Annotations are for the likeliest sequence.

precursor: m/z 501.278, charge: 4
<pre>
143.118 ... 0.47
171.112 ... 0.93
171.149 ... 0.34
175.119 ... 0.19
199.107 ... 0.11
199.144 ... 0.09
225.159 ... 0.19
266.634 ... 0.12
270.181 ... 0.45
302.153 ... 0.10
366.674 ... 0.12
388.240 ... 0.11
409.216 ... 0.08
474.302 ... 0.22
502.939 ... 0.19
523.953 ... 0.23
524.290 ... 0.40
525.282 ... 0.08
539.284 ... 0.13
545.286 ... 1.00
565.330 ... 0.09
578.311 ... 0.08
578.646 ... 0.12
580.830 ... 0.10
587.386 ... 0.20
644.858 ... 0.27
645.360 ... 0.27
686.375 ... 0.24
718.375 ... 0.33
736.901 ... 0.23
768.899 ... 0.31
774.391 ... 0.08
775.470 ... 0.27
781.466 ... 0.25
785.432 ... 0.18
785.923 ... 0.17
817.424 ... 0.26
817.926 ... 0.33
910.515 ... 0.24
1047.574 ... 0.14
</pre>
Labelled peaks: 175.12 is y1 +R, 474.30 is y4 +SLV, 587.39 is y5 +L, 781.47 is y7 +GH, 910.52 is y8 +E, 1047.57 is y9 +H, 524.29 is y9^2, 580.83 is y10^2 +L, 644.86 is y12^2 +GA, 718.38 is y13^2 +M[Oxidation], 768.90 is y14^2 +T, 817.42 is y15^2 +P, 545.29 is y15^3, 578.31 is y16^3 +V, 171.11 is b2 +VA, 270.18 is b3 +V, 539.28 is b16^3, 686.38 is y13-CH4SO^2, 736.90 is y14-CH4SO^2, 785.43 is y15-CH4SO^2, 143.12 is a2, 171.15 is internal VV-CO, 199.11 is internal PT, 199.14 is internal VV, 578.65 is y16^3 iso1, 645.36 is y12^2 iso1, 817.93 is y15^2 iso1
Interpretation: VAVVPTM[Oxidation]GALHEGHLSLVR
Confidence in the match: 99%
Formula: C88H148N26O25S; Explained intensity: 81%; Bond coverage: 14 of 18; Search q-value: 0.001; Protein: Pantothenate synthetase (panC, Q9A6C8); Position in protein: 27-45; Species: Caulobacter vibrioides; Neutral mass: 2001.083 Da

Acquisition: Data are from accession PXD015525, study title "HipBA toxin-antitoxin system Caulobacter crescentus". Origin (species): Caulobacter vibrioides NA1000. Conditions of this sample: strain: NA1000; material: cells; genotype: wild type; time: exponential phase; medium: PYE; extract: SCX fraction, IMAC phosphopeptide enrichment. The proteins had been digested by trypsin. Note that the data were acquired on Q Exactive with HCD fragmentation.